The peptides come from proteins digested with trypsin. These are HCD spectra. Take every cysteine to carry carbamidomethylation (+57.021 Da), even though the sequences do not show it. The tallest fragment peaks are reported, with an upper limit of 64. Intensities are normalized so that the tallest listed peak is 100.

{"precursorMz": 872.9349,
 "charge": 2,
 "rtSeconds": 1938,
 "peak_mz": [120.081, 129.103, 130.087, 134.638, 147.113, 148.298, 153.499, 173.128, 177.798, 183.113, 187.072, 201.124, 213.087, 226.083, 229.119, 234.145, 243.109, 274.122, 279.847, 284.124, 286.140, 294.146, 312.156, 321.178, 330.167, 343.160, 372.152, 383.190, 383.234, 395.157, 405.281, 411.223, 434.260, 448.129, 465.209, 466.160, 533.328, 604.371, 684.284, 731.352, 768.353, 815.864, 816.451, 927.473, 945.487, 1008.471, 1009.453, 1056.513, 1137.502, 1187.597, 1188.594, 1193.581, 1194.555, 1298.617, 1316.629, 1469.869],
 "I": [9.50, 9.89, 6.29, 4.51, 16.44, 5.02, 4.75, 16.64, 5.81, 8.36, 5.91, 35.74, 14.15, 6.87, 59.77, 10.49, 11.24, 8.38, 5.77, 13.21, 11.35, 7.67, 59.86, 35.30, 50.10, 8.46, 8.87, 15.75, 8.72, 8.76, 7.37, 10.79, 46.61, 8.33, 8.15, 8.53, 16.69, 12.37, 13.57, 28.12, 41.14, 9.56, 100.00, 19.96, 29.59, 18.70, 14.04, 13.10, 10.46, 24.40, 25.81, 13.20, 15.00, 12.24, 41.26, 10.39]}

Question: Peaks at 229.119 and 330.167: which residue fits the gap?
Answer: The match is threonine (T): gap 101.048, residue mass 101.048.

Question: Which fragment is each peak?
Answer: 129.10: y1-H2O, 130.09: y1-NH3, 147.11: y1, 187.07: int DA, 201.12: a2, 213.09: int PD, 229.12: b2, 234.15: y2, 243.11: int NQ, 284.12: int PDA, 286.14: int DAV, 312.16: b3-H2O, 321.18: y3, 330.17: b3, 343.16: int VEN, 372.15: int ENQ, 411.22: b4-H2O, 434.26: y4, 533.33: y5, 604.37: y6, 816.45: y8, 927.47: y9-H2O, 945.49: y9, 1008.47: b9-H2O, 1009.45: b9-NH3, 1056.51: y10-NH3, 1187.60: y11, 1188.59: y11 isotope, 1298.62: y12-H2O, 1316.63: y12

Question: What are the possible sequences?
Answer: {"VETVENQEPDAVLSSK": 0.99}

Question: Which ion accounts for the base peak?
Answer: At m/z 816.451: y8, corresponding to the last 8 residues (PDAVLSSK), charge 1+.

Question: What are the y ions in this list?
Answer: y1, y2, y3, y4, y5, y6, y8, y9, y11 and y12.

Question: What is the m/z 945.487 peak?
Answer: m/z: 945.487 | Ion: y9 | Description: the last 9 residues (EPDAVLSSK), charge 1+